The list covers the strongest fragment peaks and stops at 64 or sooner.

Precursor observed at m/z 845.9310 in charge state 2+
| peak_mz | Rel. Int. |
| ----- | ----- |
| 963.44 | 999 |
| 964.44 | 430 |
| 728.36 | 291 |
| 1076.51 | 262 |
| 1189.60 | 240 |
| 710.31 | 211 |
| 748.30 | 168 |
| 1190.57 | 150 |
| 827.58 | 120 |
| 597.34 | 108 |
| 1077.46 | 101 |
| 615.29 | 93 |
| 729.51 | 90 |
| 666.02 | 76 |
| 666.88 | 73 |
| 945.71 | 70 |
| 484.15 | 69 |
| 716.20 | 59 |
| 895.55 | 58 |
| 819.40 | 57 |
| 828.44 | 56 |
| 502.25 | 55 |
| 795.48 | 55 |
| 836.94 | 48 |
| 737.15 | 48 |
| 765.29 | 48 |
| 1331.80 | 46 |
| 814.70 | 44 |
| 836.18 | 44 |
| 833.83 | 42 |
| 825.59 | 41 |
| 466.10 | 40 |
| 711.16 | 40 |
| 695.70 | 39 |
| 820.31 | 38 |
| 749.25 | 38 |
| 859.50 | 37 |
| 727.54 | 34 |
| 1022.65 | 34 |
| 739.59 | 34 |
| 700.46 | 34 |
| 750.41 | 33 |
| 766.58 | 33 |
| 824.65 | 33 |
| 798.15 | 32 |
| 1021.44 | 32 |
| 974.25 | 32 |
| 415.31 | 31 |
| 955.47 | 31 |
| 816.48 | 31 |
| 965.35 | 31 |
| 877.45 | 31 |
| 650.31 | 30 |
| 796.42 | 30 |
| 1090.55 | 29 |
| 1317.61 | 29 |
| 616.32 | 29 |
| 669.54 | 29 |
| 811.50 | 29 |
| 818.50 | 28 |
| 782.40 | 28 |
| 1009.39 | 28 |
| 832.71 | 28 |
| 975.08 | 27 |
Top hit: EGDTVLLPEFGGTEVK
Confidence: very likely, 90%
Other contenders: none close
Modifications: none
Monoisotopic mass: 1689.8461 Da
Error: +0.8 ppm
Bond coverage: 3 of 15
Neutral mass: 1689.847 Da
Order not fixed by the main ion series: E1-V5, P8-K16
Peak labels:
- 963.44: y9
- 1076.51: y10 +L
- 1189.60: y11 +L
- 502.25: b5
- 615.29: b6 +L
- 728.36: b7 +L
- 484.15: b5-H2O
- 597.34: b6-H2O
- 710.31: b7-H2O
- 836.94: p-H2O²⁺
- 616.32: b6 13C
- 711.16: b7-H2O 13C
- 729.51: b7 13C
- 964.44: y9 13C
- 1077.46: y10 13C
- 1190.57: y11 13C

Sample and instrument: The biological material was derived from Ceratopteris richardii. Experimental condition: run type: fraction series; material: frond extract; extract: native extract, size exclusion chromatography. The proteins had been digested by trypsin. Instrument used: Orbitrap Fusion. The fragment scans are low resolution (about ±0.5 m/z).